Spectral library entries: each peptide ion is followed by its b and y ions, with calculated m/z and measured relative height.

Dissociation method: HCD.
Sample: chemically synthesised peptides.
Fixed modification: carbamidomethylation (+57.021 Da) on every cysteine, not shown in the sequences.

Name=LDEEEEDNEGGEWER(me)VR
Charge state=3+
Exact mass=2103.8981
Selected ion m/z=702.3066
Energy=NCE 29
|m/e|I|label|
|---|---|---|
|175.119|4|y1|
|229.118|41|b2|
|358.161|14|b3|
|380.217|2|y5^2|
|444.304|3|y3|
|473.249|2|y7^2|
|487.203|5|b4|
|501.759|18|y8^2|
|566.281|9|y9^2|
|623.302|44|y10^2|
|680.816|40|y11^2|
|745.337|69|y12^2|
|759.426|2|y5|
|809.858|94|y13^2|
|874.380|72|y14^2|
|938.901|100|y15^2|
|996.414|100|y16^2|
END

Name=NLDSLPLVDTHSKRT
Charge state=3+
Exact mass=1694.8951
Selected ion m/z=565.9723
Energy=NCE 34
|m/e|I|label|
|---|---|---|
|228.134|19|b2|
|276.167|3|y2|
|314.680|2|y5^2|
|343.161|4|b3|
|365.204|5|y6^2|
|404.262|2|y3|
|422.717|3|y7^2|
|430.193|3|b4|
|472.251|12|y8^2|
|491.294|8|y4|
|528.793|9|y9^2|
|577.320|100|y10^2|
|628.353|8|y5|
|633.862|7|y11^2|
|677.378|6|y12^2|
|729.400|15|y6|
|734.891|15|y13^2|
|791.433|1|y14^2|
|844.427|20|y7|
|943.496|15|y8|
|1056.580|6|y9|
|1153.632|22|y10|
END

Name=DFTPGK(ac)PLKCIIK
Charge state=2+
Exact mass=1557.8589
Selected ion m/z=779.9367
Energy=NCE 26
|m/e|I|label|
|---|---|---|
|147.113|7|y1|
|260.197|5|y2|
|263.103|14|b2|
|364.150|7|b3|
|533.312|2|y4|
|549.839|1|y9^2|
|598.365|100|y10^2|
|648.889|20|y11^2|
|650.342|1|b11^2|
|688.330|4|b6|
|706.884|1|b12^2|
|722.423|9|y12^2|
|871.543|26|y7|
|1098.670|3|y9|
|1195.723|31|y10|
|1299.677|4|b11|
|1412.761|4|b12|
END

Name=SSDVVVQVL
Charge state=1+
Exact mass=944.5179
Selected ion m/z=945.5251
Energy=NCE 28
|m/e|I|label|
|---|---|---|
|132.102|5|y1|
|231.170|3|y2|
|290.098|17|b3|
|359.229|11|y3|
|389.167|66|b4|
|458.297|7|y4|
|488.235|100|b5|
|557.366|2|y5|
|587.304|48|b6|
|715.362|42|b7|
|814.430|28|b8|
END

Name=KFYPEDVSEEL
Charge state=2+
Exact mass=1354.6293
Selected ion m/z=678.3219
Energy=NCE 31
|m/e|I|label|
|---|---|---|
|132.102|85|y1|
|261.145|26|y2|
|276.171|16|b2|
|439.234|100|b3|
|665.329|15|b5|
|780.356|45|b6|
|879.425|85|b7|
|917.410|32|y8|
|966.457|32|b8|
|1095.499|81|b9|
|1224.542|56|b10|
END

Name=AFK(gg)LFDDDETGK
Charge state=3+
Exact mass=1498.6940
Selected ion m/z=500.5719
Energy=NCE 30
|m/e|I|label|
|---|---|---|
|147.113|6|y1|
|204.134|20|y2|
|219.113|18|b2|
|231.129|4|b3^2|
|305.182|32|y3|
|332.643|2|y6^2|
|390.156|2|y7^2|
|434.225|20|y4|
|461.251|36|b3|
|463.691|5|y8^2|
|520.233|1|y9^2|
|549.251|33|y5|
|574.335|28|b4|
|641.302|29|y10^2|
|664.278|55|y6|
|714.836|7|y11^2|
|721.403|5|b5|
|779.305|100|y7|
|926.374|60|y8|
|1039.458|19|y9|
END

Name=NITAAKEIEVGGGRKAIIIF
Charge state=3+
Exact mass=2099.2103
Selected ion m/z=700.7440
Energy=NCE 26
|m/e|I|label|
|---|---|---|
|166.086|23|y1|
|228.134|70|b2|
|279.170|48|y2|
|329.182|14|b3|
|392.254|3|y3|
|400.219|5|b4|
|471.256|7|b5|
|485.764|11|b9^2|
|487.811|2|y9^2|
|516.322|4|y10^2|
|535.298|6|b10^2|
|563.809|4|b11^2|
|565.856|15|y11^2|
|599.351|6|b6|
|630.377|4|y12^2|
|686.919|5|y13^2|
|698.881|2|b14^2|
|728.394|7|b7|
|751.440|11|y14^2|
|762.928|2|b15^2|
|815.488|13|y15^2|
|841.478|7|b8|
|851.007|17|y16^2|
|854.989|68|b17^2|
|886.525|26|y17^2|
|911.531|69|b18^2|
|937.049|100|y18^2|
|968.073|11|b19^2|
|970.520|18|b9|
|974.615|2|y9|
|1031.636|5|y10|
|1069.589|3|b10|
END

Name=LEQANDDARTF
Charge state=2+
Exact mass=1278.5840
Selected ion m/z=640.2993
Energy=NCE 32
|m/e|I|label|
|---|---|---|
|166.086|7|y1|
|243.134|40|b2|
|267.134|11|y2|
|371.193|24|b3|
|419.688|2|y7^2|
|423.235|14|y3|
|442.230|6|b4|
|494.272|71|y4|
|519.236|5|y9^2|
|609.299|45|y5|
|724.326|40|y6|
|786.326|1|b7|
|838.369|85|y7|
|909.406|100|y8|
|1013.465|2|b9|
|1037.465|60|y9|
|1166.507|13|y10|
END

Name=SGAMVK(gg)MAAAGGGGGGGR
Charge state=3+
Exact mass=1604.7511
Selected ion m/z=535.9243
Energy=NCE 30
|m/e|I|label|
|---|---|---|
|145.061|13|b2|
|175.119|2|y1|
|202.106|2|y5^2|
|216.098|26|b3|
|230.617|4|y6^2|
|259.128|5|y7^2|
|287.638|5|y8^2|
|289.162|3|y3|
|323.157|6|y9^2|
|346.183|9|y4|
|347.138|13|b4|
|358.675|1|y10^2|
|403.205|15|y5|
|446.207|11|b5|
|459.714|1|y12^2|
|460.226|25|y6|
|517.248|45|y7|
|545.263|1|b11^2|
|574.269|100|y8|
|580.783|14|y13^2|
|630.317|9|y14^2|
|645.306|39|y9|
|688.345|4|b6|
|695.838|2|y15^2|
|716.343|24|y10|
|787.381|16|y11|
|819.385|4|b7|
|890.422|6|b8|
|918.421|11|y12|
|961.459|8|b9|
END

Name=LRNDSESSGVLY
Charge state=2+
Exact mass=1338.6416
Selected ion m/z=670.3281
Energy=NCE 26
|m/e|I|label|
|---|---|---|
|182.081|18|y1|
|295.165|48|y2|
|473.715|12|b9^2|
|499.262|2|b4|
|523.249|17|b10^2|
|579.791|7|b11^2|
|586.294|1|b5|
|715.337|7|b6|
|802.369|4|b7|
|889.401|5|b8|
|946.422|45|b9|
|1045.491|100|b10|
|1158.575|16|b11|
END

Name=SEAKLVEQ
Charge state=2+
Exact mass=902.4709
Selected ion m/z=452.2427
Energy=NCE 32
|m/e|I|label|
|---|---|---|
|147.076|100|y1|
|217.082|64|b2|
|276.119|12|y2|
|288.119|9|b3|
|416.214|10|b4|
|529.298|35|b5|
|616.366|14|y5|
|628.366|30|b6|
|687.404|68|y6|
|757.409|9|b7|
END

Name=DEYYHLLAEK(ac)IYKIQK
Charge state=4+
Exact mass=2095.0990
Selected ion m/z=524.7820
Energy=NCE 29
|m/e|I|label|
|---|---|---|
|147.113|16|y1|
|245.077|48|b2|
|275.171|5|y2|
|340.211|5|y5^2|
|388.255|8|y3|
|396.753|4|y6^2|
|481.805|19|y7^2|
|509.308|68|y12^3|
|516.350|9|y4|
|546.327|12|y8^2|
|563.663|79|y13^3|
|581.845|46|y9^2|
|618.017|100|y14^3|
|638.387|38|y10^2|
|661.031|5|y15^3|
|679.414|33|y5|
|694.929|47|y11^2|
|708.262|2|b5|
|763.459|34|y12^2|
|792.498|18|y6|
|821.346|2|b6|
|844.990|7|y13^2|
|962.603|6|y7|
|1091.646|2|y8|
|1162.683|2|y9|
|1275.767|2|y10|
END

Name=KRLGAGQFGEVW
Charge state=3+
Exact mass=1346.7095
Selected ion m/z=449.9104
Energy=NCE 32
|m/e|I|label|
|---|---|---|
|205.097|100|y1|
|285.203|4|b2|
|292.187|1|b6^2|
|304.166|10|y2|
|356.217|14|b7^2|
|429.751|7|b8^2|
|433.208|2|y3|
|455.309|4|b4|
|458.262|18|b9^2|
|522.783|46|b10^2|
|526.346|6|b5|
|572.317|4|b11^2|
|583.367|12|b6|
|711.426|40|b7|
|858.494|7|b8|
|915.516|17|b9|
|1044.558|41|b10|
END

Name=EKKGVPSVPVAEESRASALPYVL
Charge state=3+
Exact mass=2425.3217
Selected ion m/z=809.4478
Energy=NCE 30
|m/e|I|label|
|---|---|---|
|132.102|8|y1|
|231.170|20|y2|
|258.145|3|b2|
|386.240|2|b3|
|394.234|1|y3|
|443.261|2|b4|
|461.771|2|b9^2|
|491.286|24|y4|
|511.306|1|b10^2|
|542.330|16|b5|
|546.824|3|b11^2|
|604.370|3|y5|
|825.483|10|b8|
|876.468|3|b17^2|
|911.987|34|b18^2|
|968.529|100|b19^2|
|1017.055|2|b20^2|
|1085.099|8|y21^2|
|1098.587|37|b21^2|
|1148.121|3|b22^2|
|1405.732|2|y13|
END